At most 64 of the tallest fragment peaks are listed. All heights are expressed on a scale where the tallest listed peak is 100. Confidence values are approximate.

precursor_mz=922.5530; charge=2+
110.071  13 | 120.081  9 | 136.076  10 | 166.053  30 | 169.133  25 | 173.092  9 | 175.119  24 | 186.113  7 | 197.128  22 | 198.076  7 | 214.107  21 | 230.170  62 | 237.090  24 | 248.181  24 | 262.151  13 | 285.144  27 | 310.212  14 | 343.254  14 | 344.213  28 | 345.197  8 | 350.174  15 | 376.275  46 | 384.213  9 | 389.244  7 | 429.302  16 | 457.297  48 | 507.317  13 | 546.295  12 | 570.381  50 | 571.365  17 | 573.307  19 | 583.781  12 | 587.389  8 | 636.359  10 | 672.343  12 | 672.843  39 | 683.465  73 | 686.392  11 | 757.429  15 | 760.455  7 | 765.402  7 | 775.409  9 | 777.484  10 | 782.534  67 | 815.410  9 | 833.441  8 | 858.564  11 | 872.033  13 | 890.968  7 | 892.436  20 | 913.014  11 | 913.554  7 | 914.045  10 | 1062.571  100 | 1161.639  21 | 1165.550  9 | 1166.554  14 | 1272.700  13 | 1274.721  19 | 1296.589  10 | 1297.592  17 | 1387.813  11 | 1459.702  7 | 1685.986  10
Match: (+229.16)-NIILVPTVEEMK(+229.16), probability 99%
Calculated mass: 1843.0895 Da; Mass error: +1.1 ppm; Matched intensity: 52%; Bonds covered: 9 of 11; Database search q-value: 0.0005
Marked peaks:
m/z 169.133: internal VP-CO
m/z 197.128: internal VP
m/z 230.170: cleaved tag
m/z 310.212: internal LVP
m/z 344.213: b1+
m/z 376.275: y1+
m/z 429.302: a2+
m/z 457.297: b2+
m/z 507.317: y2+
m/z 570.381: b3+
m/z 636.359: y3+
m/z 683.465: b4+
m/z 765.402: y4+
m/z 782.534: b5+
m/z 913.554: p-H2O++
m/z 914.045: p-NH3++
m/z 1062.571: y7+
m/z 1161.639: y8+
m/z 1274.721: y9+
m/z 1387.813: y10+

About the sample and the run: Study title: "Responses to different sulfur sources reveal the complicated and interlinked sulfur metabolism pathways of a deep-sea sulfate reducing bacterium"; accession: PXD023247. The biological material was derived from Oceanidesulfovibrio marinus. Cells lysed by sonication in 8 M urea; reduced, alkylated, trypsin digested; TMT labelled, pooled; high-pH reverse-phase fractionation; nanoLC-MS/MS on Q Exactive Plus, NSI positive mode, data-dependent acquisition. The sample: run type: fraction series; strain: CS1; material: cells. Cleavage enzyme: trypsin. Instrument used: Q Exactive Plus. Fragmentation used: HCD.